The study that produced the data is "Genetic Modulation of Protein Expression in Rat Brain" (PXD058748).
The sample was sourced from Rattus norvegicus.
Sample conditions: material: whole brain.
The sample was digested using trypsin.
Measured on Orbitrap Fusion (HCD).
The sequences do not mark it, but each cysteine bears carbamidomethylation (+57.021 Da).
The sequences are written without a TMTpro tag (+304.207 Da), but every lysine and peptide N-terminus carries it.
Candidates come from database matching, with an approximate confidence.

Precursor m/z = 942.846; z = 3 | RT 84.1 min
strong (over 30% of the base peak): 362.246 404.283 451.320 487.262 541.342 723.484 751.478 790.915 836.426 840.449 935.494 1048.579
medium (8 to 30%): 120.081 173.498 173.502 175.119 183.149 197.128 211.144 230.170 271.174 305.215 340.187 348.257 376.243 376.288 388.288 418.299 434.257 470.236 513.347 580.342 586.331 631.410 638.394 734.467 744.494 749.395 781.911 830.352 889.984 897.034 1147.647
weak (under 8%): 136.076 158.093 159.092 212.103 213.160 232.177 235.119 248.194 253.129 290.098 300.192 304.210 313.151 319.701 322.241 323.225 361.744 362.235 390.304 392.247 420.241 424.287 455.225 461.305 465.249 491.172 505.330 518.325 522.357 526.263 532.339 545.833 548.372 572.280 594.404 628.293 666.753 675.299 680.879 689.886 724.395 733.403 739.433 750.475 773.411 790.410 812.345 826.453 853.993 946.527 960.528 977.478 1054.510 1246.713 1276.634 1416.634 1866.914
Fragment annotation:
136.076: Y immonium
158.093: y_1-NH3+
175.119: y_1+
183.149: int PI-CO
197.128: int VP
211.144: int PI
213.160: int VL
235.119: int HP
271.174: b_2++
290.098: int SSD
300.192: int LVS
305.215: cleaved tag
313.151: int PSQ
319.701: b_3++
340.187: int PLE
376.243: b_4++
376.288: a_1+
404.283: b_1+
470.236: y_4-NH3+
487.262: y_4+
513.347: a_2+
541.342: b_2+
545.833: b_7++
580.342: b_8-H2O++
586.331: y_5+
638.394: b_3+
680.879: b_11-H2O++
689.886: b_11++
723.484: a_4+
724.395: b_12-H2O++
733.403: b_12++
749.395: y_6+
751.478: b_4+
781.911: b_13-H2O++
790.915: b_13++
836.426: y_7+
840.449: b_14++
889.984: b_15++
935.494: y_8+
946.527: b_16++
1048.579: y_9+
1147.647: y_10+
1246.713: y_11+
Peptide call: VHPIPLESGGSSDVVLVSYVPSQR, very strong
Modified residues: only the fixed ones; Formula: C120[13C]7H205N31[15N]2O39; Monoisotopic mass: 2825.5248 Da; Intensity explained: 66%; Cleavages seen: 16 of 23; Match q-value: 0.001